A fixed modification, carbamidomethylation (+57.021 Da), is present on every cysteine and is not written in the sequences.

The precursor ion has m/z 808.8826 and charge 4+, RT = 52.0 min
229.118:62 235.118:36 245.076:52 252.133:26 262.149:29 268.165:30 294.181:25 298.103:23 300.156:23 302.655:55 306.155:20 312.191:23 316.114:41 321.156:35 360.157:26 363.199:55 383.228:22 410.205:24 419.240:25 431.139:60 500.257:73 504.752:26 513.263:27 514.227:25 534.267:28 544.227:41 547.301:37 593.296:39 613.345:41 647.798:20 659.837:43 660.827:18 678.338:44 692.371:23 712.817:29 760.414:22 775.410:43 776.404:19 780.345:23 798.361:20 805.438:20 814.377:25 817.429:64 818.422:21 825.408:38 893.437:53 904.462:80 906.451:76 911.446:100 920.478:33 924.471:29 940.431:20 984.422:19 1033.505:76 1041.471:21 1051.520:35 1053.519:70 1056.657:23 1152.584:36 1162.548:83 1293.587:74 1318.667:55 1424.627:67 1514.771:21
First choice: LDPHALQMFVLDEADIMMEESGFLHTSR
Posterior probability: 0.99
Close rivals: none
PTMs: none | Formula: C141H218N36O45S3 | Calculated monoisotopic mass: 3231.5039 Da | Mass error: -0.8 ppm | Bonds covered: 18 of 27 | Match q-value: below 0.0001 | From protein: RNA helicase (EmuJ_000793400, A0A068YDF3) | Location: 248-275 | Organism: Echinococcus multilocularis | Precursor neutral mass: 3231.501 Da
Fragment matches: 229.118: b2, 235.118: internal PH, 245.076: internal DE, 262.149: y2, 298.103: internal DEA-H2O, 300.156: internal ADI, 306.155: internal PHA, 316.114: internal DEA, 360.157: internal DIM, 363.199: y3, 419.240: internal PHAL, 431.139: internal DEAD, 500.257: y4, 534.267: b5, 547.301: internal PHALQ, 613.345: y5, 678.338: internal PHALQM, 712.817: y12^2+, 760.414: y6, 775.410: b7, 817.429: y7, 904.462: y8, 906.451: b8, 984.422: y17^2+, 1033.505: y9, 1053.519: b9, 1152.584: b10, 1162.548: y10, 1293.587: y11, 1424.627: y12

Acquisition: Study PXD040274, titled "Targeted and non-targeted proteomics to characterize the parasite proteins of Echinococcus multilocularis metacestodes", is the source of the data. Taxonomy: Echinococcus multilocularis. Sample conditions: material: metacestode vesicle tissue; method: nanoLC C18, Q Exactive, data-dependent label-free. Cleavage enzyme: trypsin. Method used for fragmentation: HCD.